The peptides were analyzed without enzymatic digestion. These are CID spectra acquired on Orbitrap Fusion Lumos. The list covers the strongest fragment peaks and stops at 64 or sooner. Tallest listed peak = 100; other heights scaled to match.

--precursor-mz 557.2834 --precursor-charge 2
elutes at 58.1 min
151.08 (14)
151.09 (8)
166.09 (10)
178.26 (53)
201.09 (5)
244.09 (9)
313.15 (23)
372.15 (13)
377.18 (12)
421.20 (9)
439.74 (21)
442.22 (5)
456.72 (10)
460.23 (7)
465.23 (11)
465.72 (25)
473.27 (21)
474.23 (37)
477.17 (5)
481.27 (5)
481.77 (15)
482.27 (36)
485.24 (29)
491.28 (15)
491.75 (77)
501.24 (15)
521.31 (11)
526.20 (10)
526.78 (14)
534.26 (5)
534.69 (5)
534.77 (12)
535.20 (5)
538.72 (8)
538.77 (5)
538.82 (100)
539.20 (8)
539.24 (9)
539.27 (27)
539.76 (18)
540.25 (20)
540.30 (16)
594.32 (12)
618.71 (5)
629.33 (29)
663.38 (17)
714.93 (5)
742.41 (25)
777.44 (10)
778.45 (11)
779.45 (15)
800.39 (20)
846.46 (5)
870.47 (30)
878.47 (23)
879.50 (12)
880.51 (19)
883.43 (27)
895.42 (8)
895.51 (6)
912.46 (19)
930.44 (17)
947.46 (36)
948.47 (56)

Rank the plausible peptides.
NEQLKTSFF
Chance of being right: 0.99

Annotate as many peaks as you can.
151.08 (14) [unknown]
151.09 (8) [unknown]
166.09 (10) [y1]
178.26 (53) [unknown]
201.09 (5) [unknown]
244.09 (9) [b2]
313.15 (23) [y2]
372.15 (13) [b3]
377.18 (12) [unknown]
421.20 (9) [unknown]
439.74 (21) [unknown]
442.22 (5) [unknown]
456.72 (10) [unknown]
460.23 (7) [unknown]
465.23 (11) [unknown]
465.72 (25) [unknown]
473.27 (21) [unknown]
474.23 (37) [unknown]
477.17 (5) [unknown]
481.27 (5) [unknown]
481.77 (15) [unknown]
482.27 (36) [unknown]
485.24 (29) [b4]
491.28 (15) [unknown]
491.75 (77) [unknown]
501.24 (15) [y4]
521.31 (11) [unknown]
526.20 (10) [unknown]
526.78 (14) [unknown]
534.26 (5) [unknown]
534.69 (5) [unknown]
534.77 (12) [unknown]
535.20 (5) [unknown]
538.72 (8) [unknown]
538.77 (5) [unknown]
538.82 (100) [unknown]
539.20 (8) [unknown]
539.24 (9) [unknown]
539.27 (27) [unknown]
539.76 (18) [unknown]
540.25 (20) [unknown]
540.30 (16) [unknown]
594.32 (12) [unknown]
618.71 (5) [unknown]
629.33 (29) [y5]
663.38 (17) [unknown]
714.93 (5) [unknown]
742.41 (25) [y6]
777.44 (10) [unknown]
778.45 (11) [unknown]
779.45 (15) [unknown]
800.39 (20) [unknown]
846.46 (5) [unknown]
870.47 (30) [y7]
878.47 (23) [unknown]
879.50 (12) [unknown]
880.51 (19) [unknown]
883.43 (27) [unknown]
895.42 (8) [unknown]
895.51 (6) [unknown]
912.46 (19) [unknown]
930.44 (17) [unknown]
947.46 (36) [unknown]
948.47 (56) [b8]

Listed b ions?
b2, b3, b4 and b8.

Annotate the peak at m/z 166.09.
For m/z 166.09, the assignment is y1: the last residue (F), charge 1+.

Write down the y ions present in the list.
y1, y2, y4, y5, y6 and y7.